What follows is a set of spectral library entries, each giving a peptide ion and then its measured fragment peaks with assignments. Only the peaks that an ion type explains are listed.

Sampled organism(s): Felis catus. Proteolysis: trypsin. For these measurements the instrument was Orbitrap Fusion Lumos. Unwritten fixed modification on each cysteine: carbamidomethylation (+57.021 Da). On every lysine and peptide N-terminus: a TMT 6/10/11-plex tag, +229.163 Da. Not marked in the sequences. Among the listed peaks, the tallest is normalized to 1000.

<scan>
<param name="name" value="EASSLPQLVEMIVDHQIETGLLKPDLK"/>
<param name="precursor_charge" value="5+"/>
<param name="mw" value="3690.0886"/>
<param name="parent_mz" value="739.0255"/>
<MZ>226.118 229.117 230.169 339.201 376.275 489.358 517.281 529.851 586.301 586.392 604.312 650.728 651.064 671.445 689.401 699.385 701.437 717.396 721.968 786.490 843.030 846.482 846.817 879.503 907.060 907.561 917.199 942.505 1033.099 1058.692</MZ>
<relInt>514 87 200 152 97 239 103 160 228 135 642 95 128 123 221 192 517 1000 140 267 250 90 260 121 119 170 122 286 81 74</relInt>
<annotation>"PQ internal" "VE internal" "intact tag" "LPQ internal" "y1" "y2" "b3" "y5^2+" "b4-H2O" "y6^2+" "b4" "y13^3+" "y13^3+ isotope" "y8^2+" "a5" "b5-H2O" "y4" "b5" "y9^2+" "y10^2+" "y11^2+" "y18^3+" "y18^3+ isotope" "y19^3+" "y12^2+" "y12^2+ isotope" "y20^3+" "b7" "y14^2+" "y5"</annotation>
</scan>
Assignment confidence: secure

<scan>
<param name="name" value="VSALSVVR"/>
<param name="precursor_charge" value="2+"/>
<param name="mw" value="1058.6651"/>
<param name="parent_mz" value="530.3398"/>
<MZ>158.092 175.118 230.170 257.160 286.176 301.243 329.238 416.269 487.308 521.334 600.391 669.411 687.423 731.439 768.479 786.491 885.555</MZ>
<relInt>121 876 1000 200 113 225 277 129 255 217 293 293 727 601 327 451 279</relInt>
<annotation>"y1-NH3" "y1" "intact tag" "y2-NH3" "SVV internal" "a1" "b1" "b2" "b3" "parent-H2O^2+" "b4" "b5-H2O" "b5" "y7" "b6-H2O" "b6" "b7"</annotation>
</scan>
Assignment confidence: secure

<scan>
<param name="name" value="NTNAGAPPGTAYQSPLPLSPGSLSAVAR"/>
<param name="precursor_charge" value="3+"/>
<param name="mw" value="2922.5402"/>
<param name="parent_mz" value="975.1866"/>
<MZ>136.075 175.118 183.148 211.143 230.169 252.133 298.175 344.213 353.181 424.218 503.291 559.297 587.280 630.338 687.360 730.402 758.397 855.448 857.482 944.512 1154.649 1181.601 1267.736 1364.783 1365.786 1451.822</MZ>
<relInt>92 60 149 81 85 62 88 45 76 56 41 43 50 73 260 229 1000 65 280 192 472 70 41 224 294 99</relInt>
<annotation>"imm Y" "y1" "PL-CO internal" "PL internal" "intact tag" "PPG internal" "SPL internal" "b1" "PPGT internal" "PPGTA internal" "y5" "b3" "PPGTAY internal" "b4" "b5" "a6" "b6" "b7" "y9" "y10" "y12" "b11" "y13" "y14" "y14 isotope" "y15"</annotation>
</scan>
Assignment confidence: secure

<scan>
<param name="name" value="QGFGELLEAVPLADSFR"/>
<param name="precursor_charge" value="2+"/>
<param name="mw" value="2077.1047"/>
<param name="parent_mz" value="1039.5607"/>
<MZ>120.080 175.118 211.143 230.169 243.133 330.233 358.228 397.206 409.218 415.248 534.322 562.316 619.341 720.385 748.381 788.395 805.416 833.467 861.464 904.489 974.545 1031.052 1103.592 1174.624 1217.649 1273.695 1274.697 1330.730</MZ>
<relInt>88 295 86 743 89 203 505 137 1000 201 164 257 104 142 548 100 494 91 307 100 222 390 338 269 129 265 355 140</relInt>
<annotation>"imm F" "y1" "PL internal" "intact tag" "EL internal" "a1" "b1" "EAVP internal" "y3" "b2" "a3" "b3" "b4" "a5" "b5" "y7-NH3" "y7" "a6" "b6" "y8" "b7" "parent-NH3^2+" "b8" "b9" "y11" "b10" "b10 isotope" "y12"</annotation>
</scan>
Assignment confidence: secure

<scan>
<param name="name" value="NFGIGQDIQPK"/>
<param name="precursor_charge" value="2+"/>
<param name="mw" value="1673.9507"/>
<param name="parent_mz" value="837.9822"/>
<MZ>230.169 344.212 376.275 473.327 491.283 548.302 601.391 701.385 714.467 961.492 1014.575 1202.629</MZ>
<relInt>1000 258 367 855 127 252 119 98 124 500 154 286</relInt>
<annotation>"intact tag" "b1" "y1" "y2" "b2" "b3" "y3" "b5-NH3" "y4" "b7" "y7" "b9"</annotation>
</scan>
Assignment confidence: secure